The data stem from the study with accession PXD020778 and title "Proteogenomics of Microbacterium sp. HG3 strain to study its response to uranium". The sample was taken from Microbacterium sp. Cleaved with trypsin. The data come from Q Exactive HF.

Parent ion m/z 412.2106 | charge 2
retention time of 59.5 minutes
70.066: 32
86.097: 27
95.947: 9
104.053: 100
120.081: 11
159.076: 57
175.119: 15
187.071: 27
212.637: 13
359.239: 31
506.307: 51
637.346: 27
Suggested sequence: DAMFALR (prob. 0.99)
PTMs: none
Elemental formula: C36H58N10O10S
Calculated mass: 822.4058 Da
Intensity explained: 86%
Cleavages seen: 4 of 6
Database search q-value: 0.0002
Neutral mass: 822.407 Da
Interpreted peaks:
m/z 175.12: y_1
m/z 359.24: y_3
m/z 506.31: y_4
m/z 637.35: y_5
m/z 187.07: b_2
m/z 159.08: a_2
m/z 86.10: imm L/I
m/z 104.05: imm M
m/z 120.08: imm F